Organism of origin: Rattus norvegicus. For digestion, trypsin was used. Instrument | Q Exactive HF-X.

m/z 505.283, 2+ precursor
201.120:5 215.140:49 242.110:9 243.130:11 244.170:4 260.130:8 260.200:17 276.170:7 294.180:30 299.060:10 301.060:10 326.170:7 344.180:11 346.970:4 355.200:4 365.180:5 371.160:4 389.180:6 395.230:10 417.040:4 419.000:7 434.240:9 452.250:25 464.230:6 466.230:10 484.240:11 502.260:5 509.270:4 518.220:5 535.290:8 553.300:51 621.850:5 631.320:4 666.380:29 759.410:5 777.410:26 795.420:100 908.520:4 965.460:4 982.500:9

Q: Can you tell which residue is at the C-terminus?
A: That is lysine (K).

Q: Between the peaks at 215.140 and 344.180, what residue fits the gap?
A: Taking the difference yields 129.040, in agreement with glutamate (E), residue mass 129.043.

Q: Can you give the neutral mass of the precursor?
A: Applying (m/z − 1.00728) × 2 yields 1008.551 Da.

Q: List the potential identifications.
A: {"TIEITGTFK": "confident, 99%"}

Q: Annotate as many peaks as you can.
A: 795.420 y7, 553.300 y5, 215.140 b2, 294.180 y2, 666.380 y6, 777.410 y7-H2O, 452.250 y4, 344.180 b3, 395.230 y3, 434.240 y4-H2O, 535.290 y5-H2O, 326.170 b3-H2O, 276.170 y2-H2O, 908.520 y8

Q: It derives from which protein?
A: Long-chain fatty acid transport protein 2 (Slc27a2, P97524), residues 564 to 572 (shared; other genes: 1).

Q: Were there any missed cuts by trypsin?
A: No.

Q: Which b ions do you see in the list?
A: b2 and b3.

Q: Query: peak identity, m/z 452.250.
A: Ion y4 is the peak at m/z 452.250: the last 4 residues (GTFK), charge 1+.